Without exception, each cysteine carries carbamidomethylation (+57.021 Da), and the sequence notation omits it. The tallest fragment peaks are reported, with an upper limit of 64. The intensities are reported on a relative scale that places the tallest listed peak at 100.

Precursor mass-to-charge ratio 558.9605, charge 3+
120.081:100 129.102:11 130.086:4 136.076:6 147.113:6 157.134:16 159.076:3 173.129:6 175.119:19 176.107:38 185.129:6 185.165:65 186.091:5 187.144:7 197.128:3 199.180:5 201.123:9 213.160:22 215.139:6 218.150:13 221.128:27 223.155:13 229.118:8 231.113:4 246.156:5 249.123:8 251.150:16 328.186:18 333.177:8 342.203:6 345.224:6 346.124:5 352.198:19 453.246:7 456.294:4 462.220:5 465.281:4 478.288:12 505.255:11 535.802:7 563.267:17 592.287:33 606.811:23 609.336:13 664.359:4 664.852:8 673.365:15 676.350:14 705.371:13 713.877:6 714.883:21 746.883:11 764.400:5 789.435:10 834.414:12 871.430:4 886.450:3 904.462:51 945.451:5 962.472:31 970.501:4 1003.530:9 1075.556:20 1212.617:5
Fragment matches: 175.119 [y1 +R], 246.156 [y2 +A], 345.224 [y3 +V], 505.255 [y4 +C], 592.287 [y5 +S], 705.371 [y6 +L], 834.414 [y7 +E], 962.472 [y8 +Q], 1075.556 [y9 +I], 1212.617 [y10 +H], 606.811 [y10^2], 713.877 [y12^2 +TI], 764.400 [y13^2 +T], 249.123 [b2 +FT], 970.501 [b8], 945.451 [y8-17], 231.113 [b2-18], 221.128 [a2], 352.198 [internal-TIH], 453.246 [internal-TTIH], 465.281 [internal-TIHI], 120.081 [F immonium]
Assignment: FTTIHIQELSCVAR
Probability: 99%
Also possible: none close
Mods: only the fixed ones
Calculated mass: 1673.8559 Da
Bond coverage: 12 of 13
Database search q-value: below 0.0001
Protein match: DNA-directed RNA polymerase subunit beta (rpoB, B6ENR3)
Location: 828-841
Protein's organism: Aliivibrio salmonicida
Measured neutral mass: 1673.860 Da
Probable second peptide in the scan: IVDLLTEDAK, 2+, precursor 558.81. Ions: 147.113 [y1], 213.160 [b2], 218.150 [y2], 328.186 [b3], 333.177 [y3], 462.220 [y4], 563.267 [y5], 676.350 [y6], 789.435 [y7], 904.462 [y8], 1003.530 [y9]

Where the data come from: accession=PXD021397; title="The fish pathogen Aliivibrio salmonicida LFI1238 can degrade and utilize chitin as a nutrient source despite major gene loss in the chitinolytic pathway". Organism: Aliivibrio salmonicida LFI1238. Recorded for this sample: strain: LFI1238; medium: minimal medium with 1% beta-chitin as sole carbon source; time: mid-exponential phase. Digested with trypsin. Mass spectrometer Q Exactive, fragmentation HCD.